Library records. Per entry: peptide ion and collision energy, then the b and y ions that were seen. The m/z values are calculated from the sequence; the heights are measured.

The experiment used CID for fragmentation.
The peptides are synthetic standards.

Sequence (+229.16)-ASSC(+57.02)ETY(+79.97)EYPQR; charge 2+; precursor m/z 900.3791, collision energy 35
'301.207','17' (b1)
'303.178','1' (y2)
'388.239','11' (b2)
'400.230','44' (y3)
'475.271','12' (b3)
'563.294','100' (y4)
'635.302','16' (b4)
'663.247','2' (y9++)
'692.336','13' (y5)
'764.345','38' (b5)
'865.392','18' (b6)
'935.366','10' (y6)
'1036.414','37' (y7)
'1108.422','10' (b7)
'1237.465','73' (b8)
'1325.487','7' (y9)
'1400.528','67' (b9)
'1412.519','17' (y10)
'1497.581','1' (b10)
'1499.551','28' (y11)
'1625.639','20' (b11)

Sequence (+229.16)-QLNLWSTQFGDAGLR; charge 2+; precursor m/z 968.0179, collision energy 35
'345.224','4' (y3)
'358.229','24' (b1)
'416.262','100' (y4)
'471.313','20' (b2)
'526.262','6' (y10++)
'531.289','6' (y5)
'585.356','52' (b3)
'588.310','4' (y6)
'619.302','2' (y11++)
'675.844','2' (y12++)
'735.378','20' (y7)
'789.407','7' (y14++)
'863.437','13' (y8)
'884.519','48' (b5)
'971.551','11' (b6)
'1051.517','54' (y10)
'1072.599','9' (b7)
'1200.657','19' (b8)
'1237.596','56' (y11)
'1347.726','13' (b9)
'1350.680','24' (y12)
'1404.747','7' (b10)
'1464.723','30' (y13)
'1519.774','96' (b11)
'1577.807','33' (y14)
'1590.811','7' (b12)
'1647.833','6' (b13)
'1760.917','20' (b14)

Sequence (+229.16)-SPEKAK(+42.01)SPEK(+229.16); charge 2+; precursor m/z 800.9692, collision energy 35
'317.202','3' (b1)
'376.276','52' (y1)
'414.255','2' (b2)
'430.258','3' (y5++)
'456.771','5' (b6++)
'465.777','3' (y6++)
'500.287','4' (b7++)
'505.318','7' (y2)
'529.824','6' (y7++)
'543.298','11' (b3)
'594.345','4' (y8++)
'602.371','100' (y3)
'613.335','43' (b9++)
'642.872','13' (y9++)
'671.393','40' (b4)
'689.403','79' (y4)
'742.430','27' (b5)
'859.509','43' (y5)
'912.535','60' (b6)
'930.546','36' (y6)
'999.567','49' (b7)
'1058.641','4' (y7)
'1096.620','3' (b8)
'1225.663','26' (b9)
'1284.736','3' (y9)

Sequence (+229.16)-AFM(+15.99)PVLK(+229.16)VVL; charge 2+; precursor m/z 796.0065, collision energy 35
'301.207','22' (b1)
'448.276','35' (b2)
'595.311','34' (b3)
'631.391','40' (b7++)
'680.925','66' (b8++)
'687.497','16' (y4)
'692.364','1' (b4)
'730.459','100' (b9++)
'800.581','8' (y5)
'899.649','3' (y6)
'904.516','7' (b6)
'996.702','80' (y7)
'1143.737','9' (y8)
'1290.806','9' (y9)

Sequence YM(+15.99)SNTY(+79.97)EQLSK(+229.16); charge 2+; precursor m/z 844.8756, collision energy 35
'311.106','14' (b2)
'376.276','100' (y1)
'398.138','9' (b3)
'417.250','4' (y5++)
'463.308','68' (y2)
'512.181','11' (b4)
'538.765','4' (y6++)
'576.392','43' (y3)
'589.289','15' (y7++)
'613.229','10' (b5)
'646.310','15' (y8++)
'689.826','27' (y9++)
'704.450','41' (y4)
'763.344','76' (y10++)
'833.493','26' (y5)
'856.258','13' (b6)
'985.301','15' (b7)
'1076.523','19' (y6)
'1113.359','14' (b8)
'1177.570','26' (y7)
'1226.443','17' (b9)
'1291.613','16' (y8)
'1313.476','17' (b10)
'1378.645','50' (y9)

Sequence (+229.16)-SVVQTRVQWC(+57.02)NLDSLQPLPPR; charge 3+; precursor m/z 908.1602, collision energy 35
'317.202','11' (b1)
'369.224','22' (y3)
'416.271','17' (b2)
'450.777','11' (b6++)
'500.311','6' (b7++)
'515.339','22' (b3)
'564.340','11' (b8++)
'579.361','39' (y5)
'643.398','28' (b4)
'657.380','11' (b9++)
'707.420','17' (y6)
'737.395','17' (b10++)
'744.445','11' (b5)
'794.417','44' (b11++)
'798.404','6' (y13++)
'820.504','17' (y7)
'850.959','44' (b12++)
'862.433','11' (y14++)
'951.988','33' (b14++)
'999.615','33' (b7)
'1008.530','28' (b15++)
'1022.563','22' (y9)
'1040.542','17' (y17++)
'1072.560','100' (b16++)
'1104.571','28' (y18++)
'1121.086','6' (b17++)
'1127.673','11' (b8)
'1135.647','11' (y10)
'1154.105','39' (y19++)
'1177.628','33' (b18++)
'1203.639','33' (y20++)
'1249.690','11' (y11)
'1274.681','33' (b20++)
'1409.721','11' (y12)

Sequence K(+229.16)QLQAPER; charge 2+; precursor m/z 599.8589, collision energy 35
'175.119','14' (y1)
'304.162','1' (y2)
'357.201','1' (y6++)
'364.237','3' (b4++)
'399.755','8' (b5++)
'401.214','31' (y3)
'421.230','3' (y7++)
'448.282','3' (b6++)
'472.251','17' (y4)
'486.324','29' (b2)
'512.803','5' (b7++)
'713.394','15' (y6)
'727.466','47' (b4)
'798.503','100' (b5)
'841.453','3' (y7)
'895.556','1' (b6)
'1024.599','68' (b7)

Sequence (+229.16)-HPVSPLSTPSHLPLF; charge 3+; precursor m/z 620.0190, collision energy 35
'279.170','1' (y2)
'282.179','2' (b3++)
'325.695','11' (b4++)
'367.229','10' (b1)
'374.221','4' (b5++)
'376.223','19' (y3)
'405.729','5' (y7++)
'430.763','34' (b6++)
'456.253','2' (y8++)
'464.282','1' (b2)
'474.279','8' (b7++)
'489.307','5' (y4)
'499.769','1' (y9++)
'524.803','9' (b8++)
'563.350','26' (b3)
'604.837','52' (y11++)
'648.353','30' (y12++)
'650.382','24' (b4)
'685.375','8' (b11++)
'713.398','1' (y6)
'741.917','41' (b12++)
'746.414','5' (y14++)
'747.435','1' (b5)
'790.443','2' (b13++)
'810.451','26' (y7)
'846.985','100' (b14++)
'860.519','2' (b6)
'911.499','6' (y8)
'998.531','12' (y9)
'1048.599','2' (b8)
'1111.615','2' (y10)
'1208.667','2' (y11)
'1295.699','2' (y12)